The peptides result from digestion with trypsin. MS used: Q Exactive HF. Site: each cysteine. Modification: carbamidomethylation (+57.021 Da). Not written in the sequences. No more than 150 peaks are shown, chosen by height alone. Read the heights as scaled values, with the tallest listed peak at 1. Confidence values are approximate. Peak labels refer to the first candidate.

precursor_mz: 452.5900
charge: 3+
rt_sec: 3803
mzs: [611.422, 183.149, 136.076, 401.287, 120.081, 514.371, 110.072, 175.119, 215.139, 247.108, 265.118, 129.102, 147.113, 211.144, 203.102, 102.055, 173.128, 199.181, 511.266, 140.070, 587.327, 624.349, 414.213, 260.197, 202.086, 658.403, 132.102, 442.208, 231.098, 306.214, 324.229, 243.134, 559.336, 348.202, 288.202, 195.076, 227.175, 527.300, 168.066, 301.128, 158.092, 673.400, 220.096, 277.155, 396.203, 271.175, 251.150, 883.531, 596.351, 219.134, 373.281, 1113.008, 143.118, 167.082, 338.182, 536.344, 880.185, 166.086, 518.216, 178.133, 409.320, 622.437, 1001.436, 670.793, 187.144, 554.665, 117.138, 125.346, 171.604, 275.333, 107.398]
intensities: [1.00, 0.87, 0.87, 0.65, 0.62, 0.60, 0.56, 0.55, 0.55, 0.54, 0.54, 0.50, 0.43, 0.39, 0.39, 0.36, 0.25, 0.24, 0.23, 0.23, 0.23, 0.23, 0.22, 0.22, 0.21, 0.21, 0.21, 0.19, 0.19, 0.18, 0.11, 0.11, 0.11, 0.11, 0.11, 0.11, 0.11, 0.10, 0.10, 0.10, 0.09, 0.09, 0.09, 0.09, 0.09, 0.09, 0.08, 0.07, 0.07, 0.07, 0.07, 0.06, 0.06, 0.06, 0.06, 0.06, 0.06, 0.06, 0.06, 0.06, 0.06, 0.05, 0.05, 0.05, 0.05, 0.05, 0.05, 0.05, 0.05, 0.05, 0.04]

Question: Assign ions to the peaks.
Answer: 147.113 -> y(1); 260.197 -> y(2); 373.281 -> y(3); 187.144 -> y(3)(2+); 536.344 -> y(4); 673.400 -> y(5); 883.531 -> y(7); 243.134 -> b(2); 129.102 -> y(1)-H2O; 215.139 -> a(2); 102.055 -> immonium E; 110.072 -> immonium H; 136.076 -> immonium Y

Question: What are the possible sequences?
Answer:
- LETEPLHYLIK: 0.99